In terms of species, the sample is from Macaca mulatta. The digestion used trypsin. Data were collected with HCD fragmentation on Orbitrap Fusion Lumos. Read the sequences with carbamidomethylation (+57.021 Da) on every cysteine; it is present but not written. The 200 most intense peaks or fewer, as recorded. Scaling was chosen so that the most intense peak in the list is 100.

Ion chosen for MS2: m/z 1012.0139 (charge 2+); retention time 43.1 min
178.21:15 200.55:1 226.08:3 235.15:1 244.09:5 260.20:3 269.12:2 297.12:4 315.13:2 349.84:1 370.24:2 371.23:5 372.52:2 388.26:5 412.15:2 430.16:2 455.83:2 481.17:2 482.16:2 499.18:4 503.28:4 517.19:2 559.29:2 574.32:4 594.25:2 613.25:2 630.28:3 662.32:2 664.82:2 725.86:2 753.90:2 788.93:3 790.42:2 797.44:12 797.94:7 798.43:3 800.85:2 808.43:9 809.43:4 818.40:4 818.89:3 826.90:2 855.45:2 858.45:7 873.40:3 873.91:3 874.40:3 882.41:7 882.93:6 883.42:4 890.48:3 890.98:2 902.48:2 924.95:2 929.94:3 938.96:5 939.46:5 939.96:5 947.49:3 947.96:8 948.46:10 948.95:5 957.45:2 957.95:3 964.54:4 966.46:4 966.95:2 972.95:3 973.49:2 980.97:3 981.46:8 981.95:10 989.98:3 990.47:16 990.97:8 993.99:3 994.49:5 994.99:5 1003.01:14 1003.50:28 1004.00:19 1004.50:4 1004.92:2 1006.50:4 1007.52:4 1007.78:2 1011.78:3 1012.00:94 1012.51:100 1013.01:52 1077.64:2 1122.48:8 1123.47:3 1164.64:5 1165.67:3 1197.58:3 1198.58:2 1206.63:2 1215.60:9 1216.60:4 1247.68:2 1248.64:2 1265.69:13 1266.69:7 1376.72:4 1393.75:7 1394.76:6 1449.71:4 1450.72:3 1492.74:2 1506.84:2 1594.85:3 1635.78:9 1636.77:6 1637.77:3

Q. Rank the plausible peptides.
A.
1. ENADSLQTSLRPHADQLK	99%

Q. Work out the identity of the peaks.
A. precursor-NH3^2+ = 1003.50, precursor-NH3^2+ M+1 = 1004.00, precursor-H2O^2+ = 1003.01, y11 = 1265.69, y14^2+ = 797.44, b11 = 1215.60, y7 = 808.43, b15 = 1635.78, b16^2+ = 882.41, y11 M+1 = 1266.69, y14^2+ M+1 = 797.94, y12 = 1393.75, y12 M+1 = 1394.76, b15 M+1 = 1636.77, y10 = 1164.64, y3 = 388.26, b2 = 244.09, y3-NH3 = 371.23, b17^2+ = 938.96, b17^2+ M+1 = 939.46, b17^2+ M+2 = 939.96, y12-NH3 = 1376.72, b13 = 1449.71, b11 M+1 = 1216.60, y8 = 964.54, b15^2+ = 818.40, y5 = 574.32, y4 = 503.28, b5-H2O = 499.18, precursor-NH3^2+ M+2 = 1004.50, b3-H2O = 297.12, y17^2+ = 947.49, b16-H2O^2+ M+1 = 873.91, b16-H2O^2+ = 873.40, y16^2+ = 890.48, b6 = 630.28, b11-H2O = 1197.58, y2 = 260.20, y14-NH3^2+ = 788.93, b2-H2O = 226.08, b15 M+2 = 1637.77, b13 M+1 = 1450.72, y16^2+ M+1 = 890.98, int. PHADQL = 662.32, y3-H2O = 370.24, y13 = 1506.84, b3 = 315.13, b11-H2O M+1 = 1198.58, b6-NH3 = 613.25, y11-H2O = 1247.68, b5 = 517.19, b4-H2O = 412.15, y7-H2O = 790.42, b4 = 430.16

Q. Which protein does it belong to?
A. Apolipoprotein A-IV (APOA4, F7FQN6), residues 170 to 187 (other genes whose proteins hold it: 1).

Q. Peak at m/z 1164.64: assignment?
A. The ion y10 gives the peak at m/z 1164.64; it corresponds to the last 10 residues (SLRPHADQLK), charge 1+.

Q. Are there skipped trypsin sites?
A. It has none.

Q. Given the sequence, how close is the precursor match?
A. m/z calculated: 1012.0138. Resulting error: +0.1 ppm.